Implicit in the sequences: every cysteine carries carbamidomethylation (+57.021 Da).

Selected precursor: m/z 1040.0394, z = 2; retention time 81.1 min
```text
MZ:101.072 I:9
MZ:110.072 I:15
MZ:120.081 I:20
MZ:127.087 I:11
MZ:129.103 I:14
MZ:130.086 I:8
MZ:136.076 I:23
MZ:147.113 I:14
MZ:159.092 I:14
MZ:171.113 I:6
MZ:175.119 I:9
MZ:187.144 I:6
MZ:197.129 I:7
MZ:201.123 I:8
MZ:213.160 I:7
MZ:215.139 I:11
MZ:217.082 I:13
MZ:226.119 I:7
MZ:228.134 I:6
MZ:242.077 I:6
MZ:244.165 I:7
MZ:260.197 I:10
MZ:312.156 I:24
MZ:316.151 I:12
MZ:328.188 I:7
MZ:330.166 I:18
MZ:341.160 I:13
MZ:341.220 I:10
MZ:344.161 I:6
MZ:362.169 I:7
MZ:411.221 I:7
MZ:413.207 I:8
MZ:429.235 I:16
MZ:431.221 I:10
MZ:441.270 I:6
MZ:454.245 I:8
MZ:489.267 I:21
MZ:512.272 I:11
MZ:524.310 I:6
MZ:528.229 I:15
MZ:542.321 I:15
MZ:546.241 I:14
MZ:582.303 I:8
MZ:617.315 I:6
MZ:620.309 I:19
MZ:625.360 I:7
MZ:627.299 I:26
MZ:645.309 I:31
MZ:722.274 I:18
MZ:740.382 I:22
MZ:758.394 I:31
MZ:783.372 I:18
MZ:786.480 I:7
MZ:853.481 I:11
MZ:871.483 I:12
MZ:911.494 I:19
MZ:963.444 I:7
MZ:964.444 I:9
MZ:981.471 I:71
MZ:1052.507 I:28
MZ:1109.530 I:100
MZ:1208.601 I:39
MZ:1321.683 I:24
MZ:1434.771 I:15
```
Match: DTITDVLLVGAPTYMNDLK [99%]
Modifications: none; Elemental formula: C92H151N21O31S; Calculated monoisotopic mass: 2078.0606 Da; Bonds covered: 14 of 18; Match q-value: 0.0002; From protein: Integrin alpha-2 (Itga2, Q62469); Residues whose order the peaks leave open: D1-T2, T4-D5, P12-T13, N16-D17
Fragment assignments:
m/z 147.11: y1 +K
m/z 260.20: y2 +L
m/z 489.27: y4 +ND
m/z 620.31: y5 +M
m/z 783.37: y6 +Y
m/z 981.47: y8 +PT
m/z 1052.51: y9 +A
m/z 1109.53: y10 +G
m/z 1208.60: y11 +V
m/z 1321.68: y12 +L
m/z 1434.77: y13 +L
m/z 217.08: b2 +DT
m/z 330.17: b3 +I
m/z 546.24: b5 +TD
m/z 645.31: b6 +V
m/z 758.39: b7 +L
m/z 871.48: b8 +L
m/z 129.10: y1-H2O
m/z 130.09: y1-NH3
m/z 964.44: y8-NH3
m/z 312.16: b3-H2O
m/z 413.21: b4-H2O
m/z 528.23: b5-H2O
m/z 627.30: b6-H2O
m/z 740.38: b7-H2O
m/z 617.32: a6
m/z 187.14: internal-TI-CO
m/z 197.13: internal-TI-H2O
m/z 213.16: internal-VL
m/z 215.14: internal-TI
m/z 226.12: internal-GAP
m/z 228.13: internal-VGA
m/z 316.15: internal-TDV
m/z 328.19: internal-DVL
m/z 341.22: internal-LVGA
m/z 344.16: internal-PTY-H2O
m/z 362.17: internal-PTY
m/z 429.24: internal-ITDV
m/z 441.27: internal-DVLL
m/z 136.08: imm Y

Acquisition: The study covers Homo sapiens and Mus musculus. Conditions of this sample: strain: 4T1 (breast cancer cell line); material: exosomes from cell culture supernatant; extract: sequential ultracentrifugation, tryptic digest. Protease: trypsin. Fragmentation used: HCD.